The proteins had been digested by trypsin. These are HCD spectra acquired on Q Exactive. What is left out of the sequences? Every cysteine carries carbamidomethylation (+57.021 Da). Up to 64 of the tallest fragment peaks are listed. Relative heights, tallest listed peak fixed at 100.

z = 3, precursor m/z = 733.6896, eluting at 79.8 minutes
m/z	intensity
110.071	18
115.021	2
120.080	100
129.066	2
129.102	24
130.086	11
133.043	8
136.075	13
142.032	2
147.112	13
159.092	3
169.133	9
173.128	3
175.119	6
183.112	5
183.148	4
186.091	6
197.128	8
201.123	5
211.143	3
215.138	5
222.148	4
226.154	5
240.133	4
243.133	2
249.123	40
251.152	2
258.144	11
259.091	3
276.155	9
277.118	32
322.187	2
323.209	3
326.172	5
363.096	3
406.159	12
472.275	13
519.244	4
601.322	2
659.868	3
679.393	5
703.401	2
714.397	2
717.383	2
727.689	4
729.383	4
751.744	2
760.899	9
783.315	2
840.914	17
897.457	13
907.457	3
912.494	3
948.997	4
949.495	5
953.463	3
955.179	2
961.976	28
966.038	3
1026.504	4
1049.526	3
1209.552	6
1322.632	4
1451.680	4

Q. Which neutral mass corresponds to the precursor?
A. Applying (m/z − 1.00728) × 3 yields 2198.047 Da.

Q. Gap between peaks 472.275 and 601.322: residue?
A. The spacing comes out at 129.047. That corresponds to glutamate (E), residue mass 129.043.

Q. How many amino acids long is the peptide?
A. A total of 18 residues.

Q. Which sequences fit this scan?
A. FEELCSDLFRSTLEPVEK, 0.99

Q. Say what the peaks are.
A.
120.080  imm. F
129.102  y1-H2O
130.086  y1-NH3
133.043  imm. C(cam)
147.112  y1
169.133  int. PV-CO
197.128  int. PV
215.138  int. TL
243.133  int. EL
249.123  a2
258.144  y2-H2O
259.091  int. EE
276.155  y2
277.118  b2
326.172  int. EPV
363.096  int. CSD
406.159  b3
472.275  y4
519.244  b4
601.322  y5
659.868  y11²⁺
714.397  y6
717.383  y12²⁺
727.689  parent-H2O³⁺
760.899  y13²⁺
840.914  y14²⁺
897.457  y15²⁺
961.976  y16²⁺
1026.504  y17²⁺

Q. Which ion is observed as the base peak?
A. At m/z 120.080: imm. F, corresponding to the immonium ion of phenylalanine.

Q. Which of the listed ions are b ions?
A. b2, b3 and b4.